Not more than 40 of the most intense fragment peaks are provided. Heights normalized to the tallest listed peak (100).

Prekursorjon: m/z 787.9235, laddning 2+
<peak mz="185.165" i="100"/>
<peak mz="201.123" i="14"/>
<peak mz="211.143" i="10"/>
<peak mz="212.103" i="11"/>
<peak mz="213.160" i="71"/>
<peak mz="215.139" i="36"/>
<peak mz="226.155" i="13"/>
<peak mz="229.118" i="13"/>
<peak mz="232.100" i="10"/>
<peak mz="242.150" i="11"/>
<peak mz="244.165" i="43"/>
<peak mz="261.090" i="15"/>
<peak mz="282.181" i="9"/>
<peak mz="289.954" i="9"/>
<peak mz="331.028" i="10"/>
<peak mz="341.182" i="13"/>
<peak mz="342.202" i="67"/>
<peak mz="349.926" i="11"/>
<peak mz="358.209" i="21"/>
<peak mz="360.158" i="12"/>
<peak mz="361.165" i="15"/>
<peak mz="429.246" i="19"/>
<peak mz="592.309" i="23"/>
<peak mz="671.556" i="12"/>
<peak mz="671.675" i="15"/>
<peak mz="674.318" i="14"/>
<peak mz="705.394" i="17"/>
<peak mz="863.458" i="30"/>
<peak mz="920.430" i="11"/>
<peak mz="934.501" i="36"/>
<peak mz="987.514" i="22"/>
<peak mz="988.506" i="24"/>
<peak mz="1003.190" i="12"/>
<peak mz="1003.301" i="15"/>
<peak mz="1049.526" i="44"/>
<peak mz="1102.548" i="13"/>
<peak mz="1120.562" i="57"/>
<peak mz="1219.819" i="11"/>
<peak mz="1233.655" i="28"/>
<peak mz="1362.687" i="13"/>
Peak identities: 185.165 [a2] | 201.123 [internal VE-CO] | 212.103 [internal NP] | 213.160 [b2] | 215.139 [internal TL] | 226.155 [y2-H2O] | 229.118 [internal VE] | 244.165 [y2] | 341.182 [y3-NH3] | 342.202 [b3] | 358.209 [y3] | 429.246 [y4] | 592.309 [y5] | 705.394 [y6] | 863.458 [y8] | 934.501 [y9] | 1049.526 [y10] | 1102.548 [y11-H2O] | 1120.562 [y11] | 1233.655 [y12] | 1362.687 [y13]
Peptide call: IVEIADAGTLYANPK
Probability: 0.99
Chemical formula: C71H115N17O23 | Precursor mass error: -1.7 ppm | Bond coverage: 11 of 14 | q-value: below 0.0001 | From protein: Peptide ABC transporter, ATP-binding protein (CT1645, Q8KBY7) | Protein positions: 237-251 | Observed mass: 1573.832 Da

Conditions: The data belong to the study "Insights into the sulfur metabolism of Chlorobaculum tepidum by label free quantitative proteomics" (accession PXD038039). The sample was taken from Chlorobaculum tepidum TLS. Peptides were generated by digestion with trypsin. Spectra were acquired by HCD fragmentation.